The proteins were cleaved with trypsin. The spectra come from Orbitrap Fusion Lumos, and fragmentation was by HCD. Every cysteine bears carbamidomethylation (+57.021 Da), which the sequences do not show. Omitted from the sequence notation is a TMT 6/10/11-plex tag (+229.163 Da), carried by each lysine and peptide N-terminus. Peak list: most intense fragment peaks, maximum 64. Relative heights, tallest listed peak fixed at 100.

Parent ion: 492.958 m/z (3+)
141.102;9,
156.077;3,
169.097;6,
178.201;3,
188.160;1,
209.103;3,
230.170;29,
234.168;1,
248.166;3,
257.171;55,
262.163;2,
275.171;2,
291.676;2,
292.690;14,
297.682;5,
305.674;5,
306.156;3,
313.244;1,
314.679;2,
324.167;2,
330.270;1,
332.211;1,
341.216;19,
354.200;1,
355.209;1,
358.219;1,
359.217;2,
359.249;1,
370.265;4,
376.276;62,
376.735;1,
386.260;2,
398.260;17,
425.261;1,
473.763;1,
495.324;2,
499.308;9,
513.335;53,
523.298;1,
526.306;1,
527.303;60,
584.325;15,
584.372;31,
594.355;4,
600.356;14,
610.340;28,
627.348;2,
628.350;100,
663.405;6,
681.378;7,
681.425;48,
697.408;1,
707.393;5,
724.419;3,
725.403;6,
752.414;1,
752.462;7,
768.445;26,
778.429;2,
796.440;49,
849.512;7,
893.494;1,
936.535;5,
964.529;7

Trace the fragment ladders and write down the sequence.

A neutral mass of 1475.852 Da follows from the precursor at m/z 492.958 with charge 3+.

y-ion series, C-terminus onward, starting at 19.018 (water plus a proton):
y1 376.276: +357.258 = K(+229.16)
y2 513.335: +137.059 = H
y3 584.372: +71.037 = A
y4 681.425: +97.053 = P
y5 752.462: +71.037 = A
y6 849.512: +97.050 = P
From the last y ion to the whole peptide (MH+): 627.35 = a gap (residues unknown)

b ladder, read from the N-terminal end, beginning with a proton (1.007):
b2 398.260: +397.253 = a gap that may be A + P, after taking off the terminal +229.16 (this step gives no order)
b3 527.303: +129.043 = E
b4 628.350: +101.047 = T
b5 725.403: +97.053 = P
b6 796.440: +71.037 = A
b7 893.494: +97.054 = P
b8 964.529: +71.035 = A
Remainder from the last b ion to MH+ minus water: 494.32 = a gap that may be H + K(+229.16) (this step gives no order)

Reading, N- to C-terminus: {397.253}ETPAPAHK (unresolved stretches are given as masses).

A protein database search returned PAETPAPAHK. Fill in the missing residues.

- [TMT6plex]-PA: calculated 397.253, observed 397.253
Whole peptide: calculated 1475.850 Da, measured 1475.852.

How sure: 99%
Marked peaks:
m/z 376.276: y1
m/z 513.335: y2
m/z 257.171: y2++
m/z 584.372: y3
m/z 292.690: y3++
m/z 681.425: y4
m/z 341.216: y4++
m/z 752.462: y5
m/z 376.735: y5++
m/z 849.512: y6
m/z 425.261: y6++
m/z 398.260: b2
m/z 527.303: b3
m/z 628.350: b4
m/z 725.403: b5
m/z 796.440: b6
m/z 893.494: b7
m/z 964.529: b8
m/z 359.249: y1-NH3
m/z 495.324: y2-H2O
m/z 610.340: b4-H2O
m/z 707.393: b5-H2O
m/z 778.429: b6-H2O
m/z 370.265: a2
m/z 499.308: a3
m/z 600.356: a4
m/z 697.408: a5
m/z 768.445: a6
m/z 936.535: a8
m/z 141.102: int PA-CO
m/z 169.097: int PA
m/z 209.103: int AH
m/z 306.156: int PAH
m/z 230.170: whole tag